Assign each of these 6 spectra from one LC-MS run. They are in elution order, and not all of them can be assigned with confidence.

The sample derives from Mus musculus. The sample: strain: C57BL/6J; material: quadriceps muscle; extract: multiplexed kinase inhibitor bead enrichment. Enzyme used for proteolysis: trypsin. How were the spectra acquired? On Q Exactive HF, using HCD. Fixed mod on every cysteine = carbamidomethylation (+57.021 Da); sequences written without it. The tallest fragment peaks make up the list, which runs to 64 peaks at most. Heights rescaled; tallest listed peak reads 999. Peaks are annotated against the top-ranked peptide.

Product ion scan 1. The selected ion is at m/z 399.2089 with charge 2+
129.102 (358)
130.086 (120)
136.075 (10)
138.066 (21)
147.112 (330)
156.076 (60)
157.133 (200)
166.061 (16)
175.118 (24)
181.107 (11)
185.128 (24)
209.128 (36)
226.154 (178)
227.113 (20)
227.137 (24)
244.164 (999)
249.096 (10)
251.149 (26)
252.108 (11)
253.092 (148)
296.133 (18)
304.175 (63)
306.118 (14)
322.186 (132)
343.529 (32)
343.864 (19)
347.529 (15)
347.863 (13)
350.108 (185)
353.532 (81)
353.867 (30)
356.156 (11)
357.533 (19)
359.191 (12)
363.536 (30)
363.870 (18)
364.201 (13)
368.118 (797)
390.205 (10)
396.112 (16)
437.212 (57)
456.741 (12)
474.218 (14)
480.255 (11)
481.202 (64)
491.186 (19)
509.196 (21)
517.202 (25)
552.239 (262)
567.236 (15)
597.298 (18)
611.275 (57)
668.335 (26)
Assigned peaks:
- 147.112: y1
- 244.164: y2
- 359.191: y3
- 474.218: y4
- 611.275: y5
- 185.128: b2
- 322.186: b3
- 437.212: b4
- 552.239: b5
- 129.102: y1-H2O
- 130.086: y1-NH3
- 226.154: y2-H2O
- 227.137: y2-NH3
- 304.175: b3-H2O
- 157.133: a2
- 251.149: internal IH
- 253.092: internal HD
- 368.118: internal HDD
- 481.202: internal IHDD
Leading candidate: AIHDDPK at M+2
Est. probability: 90%
Backbone bonds with an ion: 5 of 6; Protein: Nebulin (Neb, A0A571BF58); Species: Mus musculus

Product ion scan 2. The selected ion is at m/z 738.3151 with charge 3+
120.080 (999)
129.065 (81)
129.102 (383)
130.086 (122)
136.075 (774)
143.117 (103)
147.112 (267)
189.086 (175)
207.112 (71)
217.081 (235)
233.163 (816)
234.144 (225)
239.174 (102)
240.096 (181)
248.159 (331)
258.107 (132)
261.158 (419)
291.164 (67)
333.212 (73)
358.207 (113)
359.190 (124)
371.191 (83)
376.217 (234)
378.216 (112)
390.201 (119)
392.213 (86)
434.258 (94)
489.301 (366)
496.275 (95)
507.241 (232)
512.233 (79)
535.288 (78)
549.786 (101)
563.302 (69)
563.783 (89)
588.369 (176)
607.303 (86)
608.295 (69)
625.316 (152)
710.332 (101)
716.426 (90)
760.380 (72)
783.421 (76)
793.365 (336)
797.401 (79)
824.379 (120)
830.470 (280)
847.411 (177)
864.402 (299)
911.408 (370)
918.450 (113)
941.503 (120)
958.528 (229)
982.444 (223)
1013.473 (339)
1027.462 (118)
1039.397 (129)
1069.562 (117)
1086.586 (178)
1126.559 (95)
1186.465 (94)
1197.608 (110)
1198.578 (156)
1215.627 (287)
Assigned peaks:
- 147.112: y1
- 291.164: y3
- 392.213: y4
- 607.303: y6
- 793.365: y8
- 864.402: y9
- 1027.462: y10
- 1039.397: b9
- 1186.465: b10
- 129.102: y1-H2O
- 130.086: y1-NH3
- 240.096: internal AGE-H2O
- 258.107: internal AGE
- 120.080: immonium F
- 136.075: immonium Y
Leading candidate: MKDDEGEYAFYAGENTTSGK
Est. probability: 90%
Error: -1.4 ppm; Backbone bonds with an ion: 8 of 19; Protein: Titin (Ttn, A2ASS6); Species: Mus musculus

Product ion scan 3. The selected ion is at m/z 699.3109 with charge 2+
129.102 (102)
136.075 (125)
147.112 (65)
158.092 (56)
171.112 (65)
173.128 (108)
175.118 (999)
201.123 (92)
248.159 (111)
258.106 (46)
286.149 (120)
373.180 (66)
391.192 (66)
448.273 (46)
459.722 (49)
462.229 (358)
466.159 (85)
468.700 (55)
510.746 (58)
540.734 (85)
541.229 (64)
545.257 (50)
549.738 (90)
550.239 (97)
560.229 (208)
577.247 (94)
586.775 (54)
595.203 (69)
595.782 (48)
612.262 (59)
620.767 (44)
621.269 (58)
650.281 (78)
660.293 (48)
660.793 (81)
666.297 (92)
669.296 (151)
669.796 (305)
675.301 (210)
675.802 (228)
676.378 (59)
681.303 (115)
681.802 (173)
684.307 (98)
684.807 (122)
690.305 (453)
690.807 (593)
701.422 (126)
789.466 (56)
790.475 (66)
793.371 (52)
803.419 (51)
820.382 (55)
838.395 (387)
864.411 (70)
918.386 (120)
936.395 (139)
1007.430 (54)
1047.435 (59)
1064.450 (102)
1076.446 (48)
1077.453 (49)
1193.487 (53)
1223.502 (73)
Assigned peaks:
- 175.118: y1
- 391.192: y3
- 462.229: y4
- 803.419: y7
- 171.112: b2
- 466.159: b4
- 595.203: b5
- 936.395: b8
- 1007.430: b9
- 1223.502: b11
- 158.092: y1-NH3
- 286.149: y2-H2O
- 373.180: y3-H2O
- 560.229: y5-NH3
- 918.386: b8-H2O
- 1076.446: b10-H2O
- 690.305: prec-H2O^2
- 258.106: internal QE
- 690.807: prec-H2O^2+i
- 1077.453: b10-H2O+i
Leading candidate: VAEQELLDASER, carrying a calcium ion in place of two protons (+37.947 Da) at an undetermined site
Est. probability: 90%
Protein: Myosin-4 (Myh4, Q5SX39); Species: Mus musculus

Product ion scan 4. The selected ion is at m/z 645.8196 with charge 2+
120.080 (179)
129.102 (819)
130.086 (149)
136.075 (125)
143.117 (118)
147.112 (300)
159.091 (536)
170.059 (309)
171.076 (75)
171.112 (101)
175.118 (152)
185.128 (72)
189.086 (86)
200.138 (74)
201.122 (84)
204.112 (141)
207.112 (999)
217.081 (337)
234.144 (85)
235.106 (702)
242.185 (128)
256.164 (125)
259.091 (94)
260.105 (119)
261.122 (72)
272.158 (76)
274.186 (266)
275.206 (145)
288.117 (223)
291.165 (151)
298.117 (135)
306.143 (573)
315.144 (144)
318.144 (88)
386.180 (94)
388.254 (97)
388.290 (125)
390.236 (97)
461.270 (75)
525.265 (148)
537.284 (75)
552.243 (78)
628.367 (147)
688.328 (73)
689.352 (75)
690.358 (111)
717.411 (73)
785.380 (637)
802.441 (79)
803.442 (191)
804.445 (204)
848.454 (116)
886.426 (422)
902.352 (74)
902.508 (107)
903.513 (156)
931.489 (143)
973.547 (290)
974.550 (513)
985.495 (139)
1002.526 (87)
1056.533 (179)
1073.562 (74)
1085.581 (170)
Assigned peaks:
- 147.112: y1
- 234.144: y2
- 525.265: y5
- 688.328: y6
- 785.380: y7
- 886.426: y8
- 985.495: y9
- 1056.533: y10
- 235.106: b2
- 306.143: b3
- 129.102: y1-H2O
- 130.086: y1-NH3
- 207.112: a2
- 272.158: internal AVT
- 318.144: internal PYG
- 552.243: internal PYGYA
- 120.080: immonium F
- 136.075: immonium Y
Leading candidate: SFAVTPYGYASK
Est. probability: 99%
Error: -3.5 ppm; Backbone bonds with an ion: 8 of 11; Protein: Myomesin-1 (Myom1, Q62234); Species: Mus musculus

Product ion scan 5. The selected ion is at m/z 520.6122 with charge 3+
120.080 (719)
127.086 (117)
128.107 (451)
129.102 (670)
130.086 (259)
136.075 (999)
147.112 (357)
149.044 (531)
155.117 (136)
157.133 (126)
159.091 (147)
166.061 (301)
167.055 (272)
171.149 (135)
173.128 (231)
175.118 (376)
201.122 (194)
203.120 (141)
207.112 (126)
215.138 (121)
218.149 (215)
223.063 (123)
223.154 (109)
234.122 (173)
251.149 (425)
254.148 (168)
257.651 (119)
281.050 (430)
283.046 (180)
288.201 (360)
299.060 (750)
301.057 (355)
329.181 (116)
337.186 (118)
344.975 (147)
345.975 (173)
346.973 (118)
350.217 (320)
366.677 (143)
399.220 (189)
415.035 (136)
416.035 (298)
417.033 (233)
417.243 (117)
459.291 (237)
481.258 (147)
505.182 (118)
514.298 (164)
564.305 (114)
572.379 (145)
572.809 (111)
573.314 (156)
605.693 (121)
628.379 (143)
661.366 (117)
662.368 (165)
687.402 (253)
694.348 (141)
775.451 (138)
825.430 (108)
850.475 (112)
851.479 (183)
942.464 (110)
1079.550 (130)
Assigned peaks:
- 147.112: y1
- 218.149: y2
- 459.291: y4
- 572.379: y5
- 687.402: y6
- 251.149: b2
- 350.217: b3
- 481.258: b4
- 129.102: y1-H2O
- 130.086: y1-NH3
- 201.122: y2-NH3
- 329.181: y3-NH3
- 223.154: a2
Leading candidate: IHVMPD[-18.0106]TPDILQAK
Est. probability: 55%
Other candidates: IHVMPDT[-18.0106]PDILQAK (30%)
Too few site-determining ions to place the modification firmly.
Protein: Nebulin (Neb, A0A571BF58); Species: Mus musculus

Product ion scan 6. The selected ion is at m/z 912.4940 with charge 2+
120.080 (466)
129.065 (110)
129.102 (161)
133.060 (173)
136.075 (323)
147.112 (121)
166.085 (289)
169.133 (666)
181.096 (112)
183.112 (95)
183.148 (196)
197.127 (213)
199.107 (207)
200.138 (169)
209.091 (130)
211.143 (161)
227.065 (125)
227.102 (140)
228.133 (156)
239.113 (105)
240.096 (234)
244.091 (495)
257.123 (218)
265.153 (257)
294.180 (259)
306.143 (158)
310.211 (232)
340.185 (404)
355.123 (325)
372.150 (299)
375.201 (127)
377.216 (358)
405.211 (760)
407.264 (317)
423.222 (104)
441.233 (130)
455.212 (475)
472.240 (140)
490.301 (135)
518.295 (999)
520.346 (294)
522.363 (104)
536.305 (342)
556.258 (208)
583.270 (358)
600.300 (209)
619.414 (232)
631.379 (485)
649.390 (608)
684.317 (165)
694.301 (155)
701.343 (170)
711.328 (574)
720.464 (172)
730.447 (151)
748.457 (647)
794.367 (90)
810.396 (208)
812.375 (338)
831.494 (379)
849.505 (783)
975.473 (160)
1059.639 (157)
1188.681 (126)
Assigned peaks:
- 166.085: y1
- 265.153: y2
- 975.473: y8
- 227.102: b2
- 423.222: b4
- 536.305: b5
- 649.390: b6
- 748.457: b7
- 849.505: b8
- 1059.639: b10
- 1188.681: b11
- 375.201: y3-H2O
- 209.091: b2-H2O
- 306.143: b3-H2O
- 405.211: b4-H2O
- 518.295: b5-H2O
- 631.379: b6-H2O
- 730.447: b7-H2O
- 831.494: b8-H2O
- 199.107: a2
- 720.464: a7
- 169.133: internal PV-CO
- 183.148: internal PL-CO
- 197.127: internal PV
- 200.138: internal QV-CO
- 211.143: internal PL
- 228.133: internal QV
- 244.091: internal DQ
- 257.123: internal QQ
- 294.180: internal PPV
- 310.211: internal PVL
- 340.185: internal PLE
- 372.150: internal DQQ
- 407.264: internal PPVL
- 441.233: internal TPLE
- 455.212: internal PLED
- 520.346: internal PPVLI
- 522.363: internal PVLIV
- 583.270: internal PLEDQ
- 619.414: internal PPVLIV
- 711.328: internal PLEDQQ
- 120.080: immonium F
Leading candidate: EPPVLIVTPLEDQQVF
Est. probability: 99%
Error: +1.0 ppm; Backbone bonds with an ion: 10 of 15; Protein: Myosin-binding protein C, fast-type (Mybpc2, Q5XKE0); Species: Mus musculus